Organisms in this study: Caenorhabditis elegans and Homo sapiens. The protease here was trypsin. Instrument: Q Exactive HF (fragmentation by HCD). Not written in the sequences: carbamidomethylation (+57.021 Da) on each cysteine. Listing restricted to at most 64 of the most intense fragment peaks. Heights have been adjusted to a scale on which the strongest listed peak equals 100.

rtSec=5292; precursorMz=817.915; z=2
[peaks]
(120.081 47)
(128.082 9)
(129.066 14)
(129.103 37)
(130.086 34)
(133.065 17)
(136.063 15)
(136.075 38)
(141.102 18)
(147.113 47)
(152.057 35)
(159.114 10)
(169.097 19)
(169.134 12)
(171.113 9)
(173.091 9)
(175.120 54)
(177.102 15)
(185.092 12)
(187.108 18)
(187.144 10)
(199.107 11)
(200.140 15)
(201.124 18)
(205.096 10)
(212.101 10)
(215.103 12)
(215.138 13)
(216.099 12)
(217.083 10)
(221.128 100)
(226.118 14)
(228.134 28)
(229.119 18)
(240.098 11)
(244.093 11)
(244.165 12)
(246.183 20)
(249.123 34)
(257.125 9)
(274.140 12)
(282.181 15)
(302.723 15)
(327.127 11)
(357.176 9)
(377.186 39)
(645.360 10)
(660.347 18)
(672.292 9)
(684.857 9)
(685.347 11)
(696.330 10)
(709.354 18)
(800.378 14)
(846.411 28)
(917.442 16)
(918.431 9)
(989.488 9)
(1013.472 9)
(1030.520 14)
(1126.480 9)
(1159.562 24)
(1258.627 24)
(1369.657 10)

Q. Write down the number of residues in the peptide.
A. Residue count: 14.

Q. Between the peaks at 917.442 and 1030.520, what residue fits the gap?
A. Peak-to-peak difference 113.078; matches leucine or isoleucine (L/I), residue mass 113.084.

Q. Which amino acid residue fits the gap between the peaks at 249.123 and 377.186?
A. The gap equals 128.063 and corresponds to glutamine (Q), which has a residue mass of 128.059.

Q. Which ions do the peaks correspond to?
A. y1 at 147.113 | y2 at 246.183 | y6 at 709.354 | y7 at 846.411 | y8 at 917.442 | y9 at 1030.520 | y10 at 1159.562 | y11 at 1258.627 | b2 at 249.123 | b3 at 377.186 | y1-H2O at 129.103 | y1-NH3 at 130.086 | y12-NH3 at 1369.657 | y12-H2O++ at 684.857 | y12-NH3++ at 685.347 | a2 at 221.128 | internal QV-CO at 200.140 | internal VE-CO at 201.124 | internal NE-CO at 216.099 | internal QV at 228.134 | internal VE at 229.119 | internal NE at 244.093 | internal QVE at 357.176 | immonium F at 120.081 | immonium Y at 136.075

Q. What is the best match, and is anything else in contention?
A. {"TFQVELAHGYNEVK": 0.99}